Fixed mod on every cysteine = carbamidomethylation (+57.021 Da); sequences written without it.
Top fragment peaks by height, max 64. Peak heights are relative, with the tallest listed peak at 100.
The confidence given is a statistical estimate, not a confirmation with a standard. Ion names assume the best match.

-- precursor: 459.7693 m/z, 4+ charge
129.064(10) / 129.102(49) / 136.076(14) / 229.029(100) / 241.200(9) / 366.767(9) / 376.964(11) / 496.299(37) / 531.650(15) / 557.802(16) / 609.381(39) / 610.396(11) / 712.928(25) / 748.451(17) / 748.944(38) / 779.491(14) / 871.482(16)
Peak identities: {"609.381": "y5", "496.299": "y4", "712.928": "y13²⁺", "748.451": "y14²⁺", "557.802": "b11²⁺", "531.650": "y15³⁺", "779.491": "y7"}
Likeliest peptide: KDPASFRAAIGLLARHL (confidence 90%)
Chemical formula: C83H138N26O21 | Calculated mass: 1835.0530 Da | Mass error: -2.7 ppm | Intensity explained: 38% | Cleavages seen: 7 of 16 | Stretches of unproven order: K1-D2, S5-I10, A14-L17

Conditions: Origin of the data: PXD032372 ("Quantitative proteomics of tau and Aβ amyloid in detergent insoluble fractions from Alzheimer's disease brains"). Sample: Homo sapiens. Sample details: material: frontal cortex; clinical group: Alzheimer's disease. Protease: Lys-N. Setup: Orbitrap Eclipse, HCD.